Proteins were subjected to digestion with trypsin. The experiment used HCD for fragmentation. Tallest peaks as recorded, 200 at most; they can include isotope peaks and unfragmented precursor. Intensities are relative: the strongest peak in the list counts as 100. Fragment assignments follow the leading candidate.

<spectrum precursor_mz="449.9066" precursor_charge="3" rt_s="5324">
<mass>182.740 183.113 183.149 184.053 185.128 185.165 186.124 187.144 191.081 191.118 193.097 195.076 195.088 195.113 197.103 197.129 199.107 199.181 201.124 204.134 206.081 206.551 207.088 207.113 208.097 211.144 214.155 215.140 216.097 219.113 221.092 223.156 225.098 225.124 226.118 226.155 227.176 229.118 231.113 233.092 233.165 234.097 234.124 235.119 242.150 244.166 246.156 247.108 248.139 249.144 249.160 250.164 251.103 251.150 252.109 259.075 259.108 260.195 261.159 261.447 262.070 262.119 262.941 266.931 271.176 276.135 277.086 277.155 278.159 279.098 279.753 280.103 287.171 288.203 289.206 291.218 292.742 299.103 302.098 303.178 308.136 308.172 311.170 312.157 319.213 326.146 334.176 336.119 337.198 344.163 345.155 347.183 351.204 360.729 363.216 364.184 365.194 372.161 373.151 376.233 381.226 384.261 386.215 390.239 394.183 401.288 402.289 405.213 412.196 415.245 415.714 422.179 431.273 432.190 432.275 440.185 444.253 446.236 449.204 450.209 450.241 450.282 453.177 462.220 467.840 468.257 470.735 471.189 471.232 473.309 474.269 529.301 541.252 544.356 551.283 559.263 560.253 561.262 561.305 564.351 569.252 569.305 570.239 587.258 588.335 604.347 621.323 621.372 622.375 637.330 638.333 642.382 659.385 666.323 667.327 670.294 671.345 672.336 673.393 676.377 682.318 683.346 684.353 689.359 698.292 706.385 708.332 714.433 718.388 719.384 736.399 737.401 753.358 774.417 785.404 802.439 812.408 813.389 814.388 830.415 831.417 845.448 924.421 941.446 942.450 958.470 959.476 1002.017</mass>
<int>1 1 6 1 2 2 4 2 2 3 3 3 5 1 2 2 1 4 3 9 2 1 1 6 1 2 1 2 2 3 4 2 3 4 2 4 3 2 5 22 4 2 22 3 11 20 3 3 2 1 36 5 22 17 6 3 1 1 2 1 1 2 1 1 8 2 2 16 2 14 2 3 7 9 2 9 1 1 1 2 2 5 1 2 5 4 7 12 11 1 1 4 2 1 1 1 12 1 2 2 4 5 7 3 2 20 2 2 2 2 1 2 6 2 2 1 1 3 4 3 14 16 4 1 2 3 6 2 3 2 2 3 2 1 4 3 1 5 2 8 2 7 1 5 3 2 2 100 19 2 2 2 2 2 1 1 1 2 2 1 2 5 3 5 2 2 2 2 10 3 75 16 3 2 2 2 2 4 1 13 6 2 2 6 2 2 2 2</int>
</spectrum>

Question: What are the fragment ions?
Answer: 244.166 (y2), 381.226 (y3), 191.118 (y3++), 468.257 (y4), 569.305 (y5), 683.346 (y6), 830.415 (y7), 415.714 (y7++), 958.470 (y8), 277.155 (b2), 390.239 (b3), 226.155 (y2-H2O), 363.216 (y3-H2O), 226.118 (y4-NH3++), 666.323 (y6-NH3), 812.408 (y7-H2O), 813.389 (y7-NH3), 941.446 (y8-NH3), 470.735 (y8-H2O++), 249.160 (a2), 250.164 (a2 isotope), 278.159 (b2 isotope), 667.327 (y6-NH3 isotope), 684.353 (y6 isotope), 814.388 (y7-NH3 isotope), 831.417 (y7 isotope), 942.450 (y8-NH3 isotope), 959.476 (y8 isotope)

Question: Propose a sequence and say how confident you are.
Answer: IYLQFNTSHPK
Conf.: 99%
Likely co-fragmented peptide: YDGYLLR, charge 2, m/z 450.23; its peaks: 279.098 (b2), 288.203 (y2), 336.119 (b3), 401.288 (y3), 564.351 (y4), 621.372 (y5), 736.399 (y6)